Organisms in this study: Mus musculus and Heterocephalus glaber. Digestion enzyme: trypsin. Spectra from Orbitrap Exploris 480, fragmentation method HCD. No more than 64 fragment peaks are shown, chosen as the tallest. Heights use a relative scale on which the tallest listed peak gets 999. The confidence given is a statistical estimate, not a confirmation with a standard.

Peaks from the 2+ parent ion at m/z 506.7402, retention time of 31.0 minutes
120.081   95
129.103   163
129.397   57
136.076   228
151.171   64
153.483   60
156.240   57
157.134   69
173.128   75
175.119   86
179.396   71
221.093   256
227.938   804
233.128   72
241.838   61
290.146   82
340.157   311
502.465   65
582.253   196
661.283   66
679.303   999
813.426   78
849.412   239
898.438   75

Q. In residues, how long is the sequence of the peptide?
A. The peptide is 8 residues long.

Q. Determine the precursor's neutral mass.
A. 1011.466 Da, calculated as (m/z − 1.00728) × 2.

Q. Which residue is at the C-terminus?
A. Arginine, symbol R.

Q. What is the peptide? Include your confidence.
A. YGLPYEDR - firm, 99%

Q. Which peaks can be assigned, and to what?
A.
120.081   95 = n/a
129.103   163 = n/a
129.397   57 = n/a
136.076   228 = Y immonium
151.171   64 = n/a
153.483   60 = n/a
156.240   57 = n/a
157.134   69 = n/a
173.128   75 = n/a
175.119   86 = y1
179.396   71 = n/a
221.093   256 = b2
227.938   804 = n/a
233.128   72 = n/a
241.838   61 = n/a
290.146   82 = y2
340.157   311 = y5 2+
502.465   65 = n/a
582.253   196 = y4
661.283   66 = n/a
679.303   999 = y5
813.426   78 = n/a
849.412   239 = y7
898.438   75 = n/a

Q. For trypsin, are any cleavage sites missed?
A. No, none.

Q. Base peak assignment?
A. m/z 679.303 is labelled y5, which refers to the last 5 residues (PYEDR), charge 1+.

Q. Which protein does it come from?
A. Matrix metalloproteinase-17 (Mmp17, Q9R0S3, Mus musculus), residues 279 to 286 (not unique: other genes encoding it, 2).

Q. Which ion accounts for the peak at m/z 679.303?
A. Identity of m/z 679.303: y5 - the last 5 residues (PYEDR), charge 1+.